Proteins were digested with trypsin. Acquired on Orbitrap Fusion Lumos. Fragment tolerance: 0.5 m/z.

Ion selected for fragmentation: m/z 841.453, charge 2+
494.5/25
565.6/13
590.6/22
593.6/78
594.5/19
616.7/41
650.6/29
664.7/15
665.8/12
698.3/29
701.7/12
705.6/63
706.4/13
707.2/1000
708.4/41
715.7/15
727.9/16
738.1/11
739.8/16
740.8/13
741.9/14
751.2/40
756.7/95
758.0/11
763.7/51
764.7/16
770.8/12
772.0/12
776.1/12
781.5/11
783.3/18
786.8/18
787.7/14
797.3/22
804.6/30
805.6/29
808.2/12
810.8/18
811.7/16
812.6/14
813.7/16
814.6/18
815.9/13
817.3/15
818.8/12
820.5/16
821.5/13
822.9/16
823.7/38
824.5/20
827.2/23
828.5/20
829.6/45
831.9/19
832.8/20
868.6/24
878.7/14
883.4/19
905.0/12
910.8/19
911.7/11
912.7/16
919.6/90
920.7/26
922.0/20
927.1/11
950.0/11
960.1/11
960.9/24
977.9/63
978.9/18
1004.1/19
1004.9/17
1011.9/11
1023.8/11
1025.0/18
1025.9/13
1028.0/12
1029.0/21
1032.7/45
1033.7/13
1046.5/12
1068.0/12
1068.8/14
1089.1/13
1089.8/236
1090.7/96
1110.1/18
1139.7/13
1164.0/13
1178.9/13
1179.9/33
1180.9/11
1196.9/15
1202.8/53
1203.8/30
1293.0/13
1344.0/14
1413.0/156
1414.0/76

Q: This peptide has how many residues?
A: Residues: 15.

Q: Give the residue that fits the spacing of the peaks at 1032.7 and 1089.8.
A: The match is glycine (G): gap 57.1, residue mass 57.0.

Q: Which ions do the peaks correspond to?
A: y5+ 705.6; y6+ +V 804.6; y7+ +D 919.6; y8+ +I 1032.7; y9+ +G 1089.8; y10+ +L 1202.8; y12+ +PL 1413.0; y12++ 707.2; y13++ +V 756.7; b6+ 593.6; b7+ +G 650.6; b8+ +I 763.7; b10+ +DV 977.9; b6+ iso1 594.5; y5+ iso1 706.4; b8+ iso1 764.7; y7+ iso1 920.7; b10+ iso1 978.9; y8+ iso1 1033.7; y9+ iso1 1090.7; y10+ iso1 1203.8; y12+ iso1 1414.0

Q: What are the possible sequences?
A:
1. GLVPLLGIDVWEHAY, probability 99%

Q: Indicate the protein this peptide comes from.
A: Superoxide dismutase (SELMODRAFT_231474, D8RG13), residues 165 to 179.